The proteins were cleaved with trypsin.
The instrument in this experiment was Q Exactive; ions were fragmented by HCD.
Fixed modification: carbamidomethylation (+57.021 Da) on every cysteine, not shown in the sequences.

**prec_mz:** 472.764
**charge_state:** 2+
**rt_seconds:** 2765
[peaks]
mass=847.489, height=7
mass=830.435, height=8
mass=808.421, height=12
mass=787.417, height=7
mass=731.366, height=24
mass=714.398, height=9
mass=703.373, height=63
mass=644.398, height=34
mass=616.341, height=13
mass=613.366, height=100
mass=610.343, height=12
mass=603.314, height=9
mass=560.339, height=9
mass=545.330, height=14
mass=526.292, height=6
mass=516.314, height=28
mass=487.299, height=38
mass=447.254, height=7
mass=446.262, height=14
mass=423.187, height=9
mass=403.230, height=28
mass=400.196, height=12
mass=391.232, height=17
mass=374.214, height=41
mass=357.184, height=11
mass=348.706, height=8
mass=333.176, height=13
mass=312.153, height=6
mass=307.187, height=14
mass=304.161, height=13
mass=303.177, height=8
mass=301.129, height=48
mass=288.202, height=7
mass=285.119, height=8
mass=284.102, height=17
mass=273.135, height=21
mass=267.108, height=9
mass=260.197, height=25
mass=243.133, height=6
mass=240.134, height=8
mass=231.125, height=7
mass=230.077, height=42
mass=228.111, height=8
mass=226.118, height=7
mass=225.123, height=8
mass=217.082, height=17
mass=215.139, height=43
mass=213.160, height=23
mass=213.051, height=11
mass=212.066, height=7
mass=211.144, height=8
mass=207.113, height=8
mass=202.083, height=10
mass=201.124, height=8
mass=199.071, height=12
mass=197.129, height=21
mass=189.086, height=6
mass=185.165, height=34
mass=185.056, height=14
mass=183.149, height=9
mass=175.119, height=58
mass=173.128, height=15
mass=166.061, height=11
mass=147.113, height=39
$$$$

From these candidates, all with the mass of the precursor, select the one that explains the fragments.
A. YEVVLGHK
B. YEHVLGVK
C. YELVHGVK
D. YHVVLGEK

Answer: D (YHVVLGEK). Totals of matched b and y ions: 2 for A, 2 for B, 2 for C and 8 for D.

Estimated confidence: confident
Peak assignments: 147.113 y1; 273.135 a2; 301.129 b2; 333.176 y3; 391.232 y7^2+; 400.196 b3; 446.262 y4; 545.330 y5; 644.398 y6